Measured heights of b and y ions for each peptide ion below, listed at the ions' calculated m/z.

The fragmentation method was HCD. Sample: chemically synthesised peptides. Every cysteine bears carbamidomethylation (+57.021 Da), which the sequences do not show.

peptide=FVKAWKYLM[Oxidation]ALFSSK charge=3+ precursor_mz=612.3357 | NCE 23
```text
147.11 = 125 = y1
247.14 = 277 = b2
321.18 = 72 = y3
375.24 = 48 = b3
446.28 = 86 = b4
462.26 = 57 = b7++
468.25 = 69 = y4
518.80 = 85 = b8++
592.32 = 77 = b9++
602.33 = 154 = y10++
652.37 = 77 = y6
684.38 = 83 = b11++
695.37 = 308 = y11++
730.88 = 712 = y12++
794.93 = 1000 = y13++
799.40 = 91 = y7
```

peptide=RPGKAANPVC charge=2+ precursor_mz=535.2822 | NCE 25
```text
179.05 = 202 = y1
254.16 = 81 = b2
375.17 = 218 = y3
396.73 = 128 = b8++
446.26 = 1000 = b9++
581.35 = 51 = b6
695.39 = 279 = b7
891.52 = 172 = b9
```

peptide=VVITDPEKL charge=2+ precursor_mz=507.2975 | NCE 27
```text
132.10 = 19 = y1
199.14 = 543 = b2
260.20 = 75 = y2
312.23 = 48 = b3
351.69 = 2 = y6++
389.24 = 12 = y3
408.23 = 57 = y7++
413.28 = 19 = b4
457.76 = 9 = y8++
486.29 = 400 = y4
528.30 = 17 = b5
601.32 = 131 = y5
702.37 = 396 = y6
754.40 = 8 = b7
815.45 = 1000 = y7
882.49 = 5 = b8
914.52 = 118 = y8
```

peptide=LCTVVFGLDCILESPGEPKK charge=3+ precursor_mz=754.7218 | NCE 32
```text
147.11 = 119 = y1
274.12 = 1000 = b2
275.21 = 42 = y2
328.19 = 52 = y6++
371.71 = 38 = y7++
372.26 = 900 = y3
375.17 = 348 = b3
474.24 = 157 = b4
492.77 = 49 = y9++
501.30 = 38 = y4
549.31 = 47 = y10++
558.32 = 98 = y5
573.31 = 123 = b5
629.33 = 83 = y11++
655.38 = 782 = y6
686.84 = 71 = y12++
720.37 = 65 = b6
742.41 = 771 = y7
771.90 = 352 = y14++
777.40 = 109 = b7
845.43 = 690 = y15++
871.45 = 637 = y8
890.48 = 42 = b8
894.96 = 668 = y16++
944.50 = 236 = y17++
984.54 = 762 = y9
995.02 = 416 = y18++
1005.51 = 40 = b9
1075.04 = 71 = y19++
1097.62 = 162 = y10
1165.54 = 44 = b10
1257.65 = 184 = y11
1372.68 = 257 = y12
1485.76 = 51 = y13
1542.78 = 172 = y14
1689.85 = 72 = y15
```

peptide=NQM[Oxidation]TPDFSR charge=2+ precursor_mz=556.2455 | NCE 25
```text
175.12 = 34 = y1
243.11 = 620 = b2
262.15 = 94 = y2
311.15 = 24 = y5++
361.68 = 21 = y6++
390.14 = 223 = b3
409.22 = 170 = y3
435.19 = 36 = y7++
491.19 = 214 = b4
499.22 = 211 = y8++
524.25 = 231 = y4
621.30 = 1000 = y5
703.27 = 26 = b6
722.35 = 681 = y6
850.34 = 9 = b7
869.38 = 962 = y7
937.37 = 7 = b8
```